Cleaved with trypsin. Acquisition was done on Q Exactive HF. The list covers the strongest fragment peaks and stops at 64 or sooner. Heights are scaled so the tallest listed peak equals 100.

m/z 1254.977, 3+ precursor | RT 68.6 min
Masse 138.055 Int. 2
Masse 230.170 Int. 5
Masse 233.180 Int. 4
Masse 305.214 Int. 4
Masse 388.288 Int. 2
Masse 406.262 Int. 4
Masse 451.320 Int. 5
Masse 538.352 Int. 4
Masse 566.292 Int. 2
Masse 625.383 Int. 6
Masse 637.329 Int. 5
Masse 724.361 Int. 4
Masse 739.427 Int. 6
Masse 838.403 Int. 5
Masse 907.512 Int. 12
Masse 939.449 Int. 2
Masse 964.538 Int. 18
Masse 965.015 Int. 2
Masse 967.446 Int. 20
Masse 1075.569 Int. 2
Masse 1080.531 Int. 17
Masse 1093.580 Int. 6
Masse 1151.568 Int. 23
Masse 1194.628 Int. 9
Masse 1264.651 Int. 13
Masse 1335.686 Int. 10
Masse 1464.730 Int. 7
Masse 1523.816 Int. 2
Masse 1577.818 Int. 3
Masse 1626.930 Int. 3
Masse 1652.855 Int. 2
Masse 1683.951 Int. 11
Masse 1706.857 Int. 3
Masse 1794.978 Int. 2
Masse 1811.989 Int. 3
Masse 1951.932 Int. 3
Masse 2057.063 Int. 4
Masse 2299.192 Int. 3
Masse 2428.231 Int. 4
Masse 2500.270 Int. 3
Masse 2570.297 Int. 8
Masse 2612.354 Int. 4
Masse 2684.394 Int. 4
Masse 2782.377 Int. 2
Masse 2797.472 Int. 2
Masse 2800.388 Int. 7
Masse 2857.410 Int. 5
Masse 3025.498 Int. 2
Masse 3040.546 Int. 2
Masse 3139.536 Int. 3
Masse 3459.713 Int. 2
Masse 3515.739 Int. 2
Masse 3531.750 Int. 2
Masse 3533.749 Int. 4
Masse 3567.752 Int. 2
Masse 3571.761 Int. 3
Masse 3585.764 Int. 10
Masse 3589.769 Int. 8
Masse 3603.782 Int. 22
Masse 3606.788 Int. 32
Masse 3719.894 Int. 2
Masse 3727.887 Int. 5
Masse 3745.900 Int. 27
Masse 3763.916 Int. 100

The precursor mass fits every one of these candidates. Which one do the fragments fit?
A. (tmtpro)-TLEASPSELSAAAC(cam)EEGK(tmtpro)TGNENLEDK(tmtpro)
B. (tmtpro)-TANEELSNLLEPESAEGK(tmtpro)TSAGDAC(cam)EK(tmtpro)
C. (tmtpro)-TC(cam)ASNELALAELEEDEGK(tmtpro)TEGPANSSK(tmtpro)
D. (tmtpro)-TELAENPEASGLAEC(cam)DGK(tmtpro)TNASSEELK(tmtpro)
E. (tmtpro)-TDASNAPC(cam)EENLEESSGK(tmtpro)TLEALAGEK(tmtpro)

The answer is C. The matched b and y ions number 3 for A, 2 for B, 27 for C, 2 for D and 2 for E.

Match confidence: very strong
Peak identities: 1151.568 [b8] | 967.446 [b6] | 964.538 [y7] | 1080.531 [b7] | 1264.651 [b9] | 907.512 [y6] | 1683.951 [y11] | 1335.686 [b10] | 1194.628 [y9] | 1464.730 [b11] | 739.427 [y4] | 625.383 [y3] | 1093.580 [y8] | 451.320 [y1] | 637.329 [b3] | 838.403 [b5] | 2612.354 [y19] | 406.262 [b1] | 305.214 [intact tag] | 2428.231 [y17] | 538.352 [y2] | 724.361 [b4] | 2057.063 [y14] | 2299.192 [y16] | 1706.857 [b13] | 1626.930 [y10] | 1577.818 [b12] | 566.292 [b2] | 2782.377 [b20-NH3] | 1794.978 [y12-H2O] | 1075.569 [y8-H2O] | 939.449 [a6]